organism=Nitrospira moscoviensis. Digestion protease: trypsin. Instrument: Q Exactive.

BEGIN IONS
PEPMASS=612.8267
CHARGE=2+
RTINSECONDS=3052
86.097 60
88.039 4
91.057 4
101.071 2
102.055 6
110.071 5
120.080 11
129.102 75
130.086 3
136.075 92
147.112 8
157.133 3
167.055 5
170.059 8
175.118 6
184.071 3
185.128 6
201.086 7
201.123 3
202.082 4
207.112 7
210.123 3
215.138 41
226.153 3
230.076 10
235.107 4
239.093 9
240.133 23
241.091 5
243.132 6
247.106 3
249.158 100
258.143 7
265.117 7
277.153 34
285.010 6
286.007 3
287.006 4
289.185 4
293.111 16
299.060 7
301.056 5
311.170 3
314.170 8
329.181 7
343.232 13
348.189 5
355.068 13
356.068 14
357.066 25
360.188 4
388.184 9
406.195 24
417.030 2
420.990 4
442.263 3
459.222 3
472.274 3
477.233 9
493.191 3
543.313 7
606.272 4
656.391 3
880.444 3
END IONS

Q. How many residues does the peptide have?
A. The peptide is 10 residues long.

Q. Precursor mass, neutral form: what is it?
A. 1223.639 Da. Working: subtract the proton mass 1.00728 from the m/z, then multiply by 2.

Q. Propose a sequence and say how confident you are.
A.
1. YIEYIAEKPV: 99%

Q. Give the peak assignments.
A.
m/z 86.097: Imm-L/I
m/z 102.055: Imm-E
m/z 136.075: Imm-Y
m/z 157.133: int. IA-CO
m/z 185.128: int. IA
m/z 201.086: int. AE
m/z 215.138: y2
m/z 226.153: int. KP
m/z 240.133: int. EK-H2O
m/z 243.132: int. IE
m/z 249.158: a2
m/z 258.143: int. EK
m/z 265.117: int. EY-CO
m/z 277.153: b2
m/z 293.111: int. EY
m/z 311.170: int. AEK-H2O
m/z 314.170: int. IAE
m/z 329.181: int. AEK
m/z 343.232: y3
m/z 348.189: int. YIA
m/z 388.184: b3-H2O
m/z 406.195: b3
m/z 442.263: int. IAEK
m/z 472.274: y4
m/z 477.233: int. EYIA
m/z 543.313: y5
m/z 656.391: y6

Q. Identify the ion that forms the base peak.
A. The peak at m/z 249.158 is assigned to a2, which represents the first 2 residues (YI), charge 1+, minus CO.